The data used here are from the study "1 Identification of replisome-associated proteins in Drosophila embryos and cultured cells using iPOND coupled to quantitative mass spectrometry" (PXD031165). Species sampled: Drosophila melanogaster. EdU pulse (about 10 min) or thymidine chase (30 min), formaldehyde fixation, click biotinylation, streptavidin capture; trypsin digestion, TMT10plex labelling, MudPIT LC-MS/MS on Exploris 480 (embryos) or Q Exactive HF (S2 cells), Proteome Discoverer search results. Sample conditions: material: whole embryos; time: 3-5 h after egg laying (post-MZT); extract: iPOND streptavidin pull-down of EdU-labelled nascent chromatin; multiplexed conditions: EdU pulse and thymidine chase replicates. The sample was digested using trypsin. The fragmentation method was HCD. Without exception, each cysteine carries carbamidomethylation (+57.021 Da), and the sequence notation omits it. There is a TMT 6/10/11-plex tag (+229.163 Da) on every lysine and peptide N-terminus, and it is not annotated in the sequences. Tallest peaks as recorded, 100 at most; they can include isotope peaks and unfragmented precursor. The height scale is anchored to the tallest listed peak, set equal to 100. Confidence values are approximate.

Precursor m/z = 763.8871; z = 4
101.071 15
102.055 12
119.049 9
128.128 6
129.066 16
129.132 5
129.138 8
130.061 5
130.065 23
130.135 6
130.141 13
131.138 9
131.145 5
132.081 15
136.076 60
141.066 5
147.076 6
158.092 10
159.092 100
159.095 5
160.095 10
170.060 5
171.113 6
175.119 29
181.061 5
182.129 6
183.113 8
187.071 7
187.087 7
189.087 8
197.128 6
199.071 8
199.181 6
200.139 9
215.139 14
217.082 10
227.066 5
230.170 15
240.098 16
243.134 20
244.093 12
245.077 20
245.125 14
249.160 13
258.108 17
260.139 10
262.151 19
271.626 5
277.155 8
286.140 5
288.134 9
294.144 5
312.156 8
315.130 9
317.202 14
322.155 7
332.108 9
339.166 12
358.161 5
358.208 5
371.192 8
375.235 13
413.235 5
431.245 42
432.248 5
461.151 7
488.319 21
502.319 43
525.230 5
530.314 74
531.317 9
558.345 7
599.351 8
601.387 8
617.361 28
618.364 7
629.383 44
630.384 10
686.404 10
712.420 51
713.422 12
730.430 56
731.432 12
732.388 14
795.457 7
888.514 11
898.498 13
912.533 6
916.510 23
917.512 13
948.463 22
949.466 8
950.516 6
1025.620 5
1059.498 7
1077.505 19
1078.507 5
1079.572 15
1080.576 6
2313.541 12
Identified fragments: 175.119: y1, 262.151: y2, 375.235: y3, 488.319: y4, 617.361: y5, 732.388: y6, 948.463: y8, 1077.505: y9, 317.202: b1, 431.245: b2, 530.314: b3, 629.383: b4, 730.430: b5, 916.510: b6, 1079.572: b7, 158.092: y1-NH3, 245.125: y2-NH3, 358.208: y3-NH3, 599.351: y5-H2O, 1059.498: y9-H2O, 413.235: b2-H2O, 712.420: b5-H2O, 898.498: b6-H2O, 502.319: a3, 601.387: a4, 888.514: a6, 171.113: internal VA, 187.071: internal AD, 189.087: internal ES-CO, 199.071: internal ES-H2O, 215.139: internal LE-CO, 217.082: internal ES, 227.066: internal ED-H2O, 240.098: internal EQ-H2O, 243.134: internal LE, 244.093: internal DQ, 245.077: internal ED, 249.160: internal YL-CO, 258.108: internal EQ, 260.139: internal TW-CO, 277.155: internal YL, 286.140: internal VAD, 288.134: internal TW, 315.130: internal ADQ, 332.108: internal SED, 358.161: internal DEL, 371.192: internal LEQ, 461.151: internal ESED, 101.071: Q immonium, 102.055: E immonium, 136.076: Y immonium, 159.092: W immonium, 230.170: cleaved tag, 128.128: reporter ion, 129.132: reporter ion, 129.138: reporter ion, 130.135: reporter ion, 130.141: reporter ion, 131.138: reporter ion, 131.145: reporter ion, 160.095: W immonium+i, 432.248: b2+i, 531.317: b3+i, 618.364: y5+i, 630.384: b4+i, 713.422: b5-H2O+i, 731.432: b5+i, 917.512: b6+i, 949.466: y8+i, 1078.507: y9+i, 1080.576: b7+i
Proposed peptides:
1) SNVVTWYLEQVADQIESEDELISR | very strong
Modified residues: only the fixed ones; Calculated monoisotopic mass: 3051.5240 Da; Share of listed intensity explained: 84%; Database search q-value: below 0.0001; Protein's organism: Drosophila melanogaster